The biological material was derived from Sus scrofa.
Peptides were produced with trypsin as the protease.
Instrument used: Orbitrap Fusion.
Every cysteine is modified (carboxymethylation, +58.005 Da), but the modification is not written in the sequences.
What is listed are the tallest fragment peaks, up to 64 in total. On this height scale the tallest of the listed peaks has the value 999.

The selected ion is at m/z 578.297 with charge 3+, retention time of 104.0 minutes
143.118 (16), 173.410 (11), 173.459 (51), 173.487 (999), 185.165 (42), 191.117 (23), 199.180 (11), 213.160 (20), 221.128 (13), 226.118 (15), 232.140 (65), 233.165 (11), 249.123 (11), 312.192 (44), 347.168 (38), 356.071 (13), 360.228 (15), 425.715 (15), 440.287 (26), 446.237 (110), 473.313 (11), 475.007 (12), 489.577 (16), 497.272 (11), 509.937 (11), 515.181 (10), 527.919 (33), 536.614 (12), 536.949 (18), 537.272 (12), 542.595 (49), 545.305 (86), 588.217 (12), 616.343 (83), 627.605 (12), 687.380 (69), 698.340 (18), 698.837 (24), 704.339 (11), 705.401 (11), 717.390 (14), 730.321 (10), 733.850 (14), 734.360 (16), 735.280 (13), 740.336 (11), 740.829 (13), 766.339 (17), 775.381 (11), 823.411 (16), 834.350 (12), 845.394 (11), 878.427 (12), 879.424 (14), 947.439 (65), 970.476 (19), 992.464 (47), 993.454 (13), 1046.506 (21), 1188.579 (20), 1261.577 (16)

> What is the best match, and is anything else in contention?
VIFLEDDDVAAVVDGR 0.99

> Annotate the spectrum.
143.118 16 unassigned
173.410 11 unassigned
173.459 51 unassigned
173.487 999 unassigned
185.165 42 a2
191.117 23 unassigned
199.180 11 unassigned
213.160 20 b2
221.128 13 unassigned
226.118 15 unassigned
232.140 65 y2
233.165 11 unassigned
249.123 11 unassigned
312.192 44 unassigned
347.168 38 y3
356.071 13 unassigned
360.228 15 b3
425.715 15 unassigned
440.287 26 unassigned
446.237 110 y4
473.313 11 b4
475.007 12 unassigned
489.577 16 unassigned
497.272 11 unassigned
509.937 11 unassigned
515.181 10 unassigned
527.919 33 unassigned
536.614 12 unassigned
536.949 18 unassigned
537.272 12 unassigned
542.595 49 unassigned
545.305 86 y5
588.217 12 unassigned
616.343 83 y6
627.605 12 unassigned
687.380 69 y7
698.340 18 unassigned
698.837 24 unassigned
704.339 11 unassigned
705.401 11 unassigned
717.390 14 b6
730.321 10 unassigned
733.850 14 unassigned
734.360 16 unassigned
735.280 13 unassigned
740.336 11 unassigned
740.829 13 unassigned
766.339 17 unassigned
775.381 11 unassigned
823.411 16 unassigned
834.350 12 unassigned
845.394 11 unassigned
878.427 12 unassigned
879.424 14 unassigned
947.439 65 b8
970.476 19 unassigned
992.464 47 unassigned
993.454 13 unassigned
1046.506 21 b9
1188.579 20 b11
1261.577 16 unassigned

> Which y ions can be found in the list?
y2, y3, y4, y5, y6 and y7.

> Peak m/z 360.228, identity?
The peak at m/z 360.228 comes from b3, that is, the first 3 residues (VIF), charge 1+.

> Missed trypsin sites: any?
There are none.